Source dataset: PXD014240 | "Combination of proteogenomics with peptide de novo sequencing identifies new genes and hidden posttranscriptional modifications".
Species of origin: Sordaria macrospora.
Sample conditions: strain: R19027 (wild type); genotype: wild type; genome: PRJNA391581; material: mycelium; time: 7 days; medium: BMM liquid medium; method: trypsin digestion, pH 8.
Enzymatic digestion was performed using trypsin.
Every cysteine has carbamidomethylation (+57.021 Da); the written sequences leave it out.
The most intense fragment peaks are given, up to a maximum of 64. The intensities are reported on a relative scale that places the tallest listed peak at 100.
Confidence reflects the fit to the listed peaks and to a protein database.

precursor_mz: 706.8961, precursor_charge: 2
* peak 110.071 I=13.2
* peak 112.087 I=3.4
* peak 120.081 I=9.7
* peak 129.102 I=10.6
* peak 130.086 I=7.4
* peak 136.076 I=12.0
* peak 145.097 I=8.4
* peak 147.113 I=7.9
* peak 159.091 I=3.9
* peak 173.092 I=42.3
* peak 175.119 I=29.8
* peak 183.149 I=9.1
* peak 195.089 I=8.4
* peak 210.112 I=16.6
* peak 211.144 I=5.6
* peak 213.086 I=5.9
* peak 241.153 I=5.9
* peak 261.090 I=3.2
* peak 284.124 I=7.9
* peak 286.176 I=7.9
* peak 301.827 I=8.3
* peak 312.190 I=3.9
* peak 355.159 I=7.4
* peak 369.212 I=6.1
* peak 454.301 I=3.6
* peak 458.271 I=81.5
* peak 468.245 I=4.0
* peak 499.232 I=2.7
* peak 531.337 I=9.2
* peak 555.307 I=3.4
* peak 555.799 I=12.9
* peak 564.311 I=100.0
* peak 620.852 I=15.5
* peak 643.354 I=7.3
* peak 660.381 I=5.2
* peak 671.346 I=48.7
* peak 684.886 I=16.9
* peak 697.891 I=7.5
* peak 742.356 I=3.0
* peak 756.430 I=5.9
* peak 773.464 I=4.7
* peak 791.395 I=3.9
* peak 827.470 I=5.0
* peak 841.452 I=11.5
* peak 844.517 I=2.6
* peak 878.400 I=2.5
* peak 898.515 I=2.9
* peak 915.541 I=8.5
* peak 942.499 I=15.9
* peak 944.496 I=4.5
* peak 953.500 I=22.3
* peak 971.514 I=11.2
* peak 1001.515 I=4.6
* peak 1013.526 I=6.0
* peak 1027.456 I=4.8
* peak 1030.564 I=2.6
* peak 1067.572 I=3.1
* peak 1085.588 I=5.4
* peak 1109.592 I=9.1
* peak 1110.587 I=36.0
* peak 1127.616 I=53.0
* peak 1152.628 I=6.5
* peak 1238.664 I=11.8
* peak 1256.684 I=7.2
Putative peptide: TAIPDAAIESIRR - confident, 99%
Theoretical neutral mass: 1411.7783 Da
Precursor mass error: -0.5 ppm
Backbone bonds with an ion: 8 of 12
Source protein: Isocitrate dehydrogenase [NAD] subunit 2, mitochondrial (SMACR_00855, A0A8S9A8N9)
Position in protein: 94-106
Protein's organism: Sordaria macrospora
Measured neutral mass: 1411.778 Da
Assignments:
175.119 y1
531.337 y4
660.381 y5
773.464 y6
915.541 y8
458.271 y8²⁺
1030.564 y9
1127.616 y10
564.311 y10²⁺
620.852 y11²⁺
173.092 b2
286.176 b3
1238.664 b12
643.354 y5-NH3
756.430 y6-NH3
827.470 y7-NH3
898.515 y8-NH3
1013.526 y9-NH3
1109.592 y10-H2O
1110.587 y10-NH3
555.307 y10-H2O²⁺
555.799 y10-NH3²⁺
145.097 a2
697.891 precursor-H2O²⁺
183.149 internal-IP-CO
211.144 internal-IP
213.086 internal-PD
284.124 internal-PDA
355.159 internal-PDAA
468.245 internal-PDAAI
112.087 imm. R-NH3